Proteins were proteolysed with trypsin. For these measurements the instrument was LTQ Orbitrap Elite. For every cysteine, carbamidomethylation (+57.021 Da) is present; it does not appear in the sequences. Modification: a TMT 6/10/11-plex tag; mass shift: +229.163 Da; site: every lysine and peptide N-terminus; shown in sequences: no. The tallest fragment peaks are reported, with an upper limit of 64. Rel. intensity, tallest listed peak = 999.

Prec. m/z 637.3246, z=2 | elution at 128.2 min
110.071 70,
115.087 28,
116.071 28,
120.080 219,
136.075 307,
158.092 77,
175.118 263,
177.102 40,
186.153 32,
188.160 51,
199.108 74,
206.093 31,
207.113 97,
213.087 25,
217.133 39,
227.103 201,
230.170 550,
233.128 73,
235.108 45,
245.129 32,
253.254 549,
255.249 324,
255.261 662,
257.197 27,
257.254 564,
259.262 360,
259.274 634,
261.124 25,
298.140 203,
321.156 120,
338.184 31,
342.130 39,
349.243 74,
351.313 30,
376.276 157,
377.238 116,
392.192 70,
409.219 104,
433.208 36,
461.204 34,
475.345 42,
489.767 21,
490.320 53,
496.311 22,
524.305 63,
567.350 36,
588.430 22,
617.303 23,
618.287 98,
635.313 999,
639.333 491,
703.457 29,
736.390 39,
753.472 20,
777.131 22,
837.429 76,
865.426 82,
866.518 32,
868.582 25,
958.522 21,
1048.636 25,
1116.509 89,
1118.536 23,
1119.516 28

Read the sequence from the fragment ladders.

The precursor ion at m/z 637.3246 carries charge 2+, so its neutral mass is 1272.635 Da.

With water plus a proton (19.018) as the starting point, the y ladder from the C-terminus reads:
y1 175.118: +156.100 = R
y2 338.184: +163.066 = Y
y3 409.219: +71.035 = A
y5 635.313: +226.094 = maybe E + P; order not shown
The gap from the last y ion to the whole peptide (MH+) is 638.33, which corresponds to a gap that this step does not resolve

b series, read from the N-terminus, starting from a proton (1.007):
b1 377.238: +376.231 = F with the terminal +229.16
b2 524.305: +147.067 = F
b3 639.333: +115.028 = D
b4 736.390: +97.057 = P
b5 865.426: +129.036 = E
Last b ion to whole peptide (MH+, less water): 390.21 = a gap that this step does not resolve

Calculated mass 1272.634 Da; matched peptide FFDPEAYR.

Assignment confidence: high, 99%
Labelled peaks:
y5+: 635.313
whole tag: 230.170
b3+: 639.333
immonium Y: 136.075
y1+: 175.118
immonium F: 120.080
internal PEA: 298.140
y2-NH3+: 321.156
b1+: 377.238
y3+: 409.219
y5-NH3+: 618.287
b5+: 865.426
y1-NH3+: 158.092
a5+: 837.429
a1+: 349.243
y3-NH3+: 392.192
b2+: 524.305
internal DPE: 342.130
b4+: 736.390
internal PEAY: 461.204
y2+: 338.184
y4-NH3++: 261.124
y5-H2O+: 617.303
a2+: 496.311